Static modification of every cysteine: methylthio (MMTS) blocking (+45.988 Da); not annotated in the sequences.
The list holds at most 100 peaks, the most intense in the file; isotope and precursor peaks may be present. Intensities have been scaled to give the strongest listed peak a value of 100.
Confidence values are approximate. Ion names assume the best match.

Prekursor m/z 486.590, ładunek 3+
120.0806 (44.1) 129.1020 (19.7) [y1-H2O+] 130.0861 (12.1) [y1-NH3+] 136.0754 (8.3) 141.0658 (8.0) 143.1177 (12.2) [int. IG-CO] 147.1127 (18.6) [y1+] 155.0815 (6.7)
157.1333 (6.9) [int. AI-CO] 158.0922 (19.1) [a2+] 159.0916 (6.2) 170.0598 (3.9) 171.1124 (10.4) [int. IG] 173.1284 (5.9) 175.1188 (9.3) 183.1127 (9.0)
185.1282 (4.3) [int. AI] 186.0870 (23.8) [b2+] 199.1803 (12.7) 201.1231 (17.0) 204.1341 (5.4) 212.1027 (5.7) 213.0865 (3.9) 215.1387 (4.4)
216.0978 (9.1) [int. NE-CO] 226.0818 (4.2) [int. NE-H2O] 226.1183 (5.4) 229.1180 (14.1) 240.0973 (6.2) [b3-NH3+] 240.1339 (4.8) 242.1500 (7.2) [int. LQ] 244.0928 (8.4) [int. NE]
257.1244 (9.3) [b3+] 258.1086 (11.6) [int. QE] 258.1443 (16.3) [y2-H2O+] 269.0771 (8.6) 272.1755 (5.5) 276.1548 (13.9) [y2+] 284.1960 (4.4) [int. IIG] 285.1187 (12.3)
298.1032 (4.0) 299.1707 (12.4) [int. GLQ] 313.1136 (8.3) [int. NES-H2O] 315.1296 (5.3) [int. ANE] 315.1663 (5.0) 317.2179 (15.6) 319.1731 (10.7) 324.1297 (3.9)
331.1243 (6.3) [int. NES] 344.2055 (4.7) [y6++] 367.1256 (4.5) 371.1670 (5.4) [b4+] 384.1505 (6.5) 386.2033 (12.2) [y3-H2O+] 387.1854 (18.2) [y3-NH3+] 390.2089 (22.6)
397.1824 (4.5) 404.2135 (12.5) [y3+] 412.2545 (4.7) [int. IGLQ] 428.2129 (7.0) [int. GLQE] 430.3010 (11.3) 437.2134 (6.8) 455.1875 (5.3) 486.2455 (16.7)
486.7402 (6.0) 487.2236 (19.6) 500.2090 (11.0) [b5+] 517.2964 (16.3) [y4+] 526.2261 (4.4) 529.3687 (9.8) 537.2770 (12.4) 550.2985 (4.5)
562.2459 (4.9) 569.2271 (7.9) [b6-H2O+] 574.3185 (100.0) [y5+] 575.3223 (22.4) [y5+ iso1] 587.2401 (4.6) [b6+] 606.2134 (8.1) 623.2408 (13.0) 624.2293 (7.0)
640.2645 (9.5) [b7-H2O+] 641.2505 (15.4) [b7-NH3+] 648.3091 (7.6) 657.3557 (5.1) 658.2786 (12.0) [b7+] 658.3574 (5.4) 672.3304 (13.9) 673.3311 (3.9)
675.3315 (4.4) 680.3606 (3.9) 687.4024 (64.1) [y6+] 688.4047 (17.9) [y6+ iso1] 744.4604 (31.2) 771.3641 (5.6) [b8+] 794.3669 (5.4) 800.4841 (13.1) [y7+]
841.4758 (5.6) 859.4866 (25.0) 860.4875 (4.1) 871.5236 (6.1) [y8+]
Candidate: NAANESAIIGLQEK - confident, 99%
Formula: C61H104N18O23
Monoisotopic mass: 1456.7522 Da
Cleavages seen: 12 of 13
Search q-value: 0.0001

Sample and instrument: This sample is of Marchantia polymorpha origin. Digest: trypsin. Fragmentation by HCD; spectra measured on Orbitrap Exploris 480.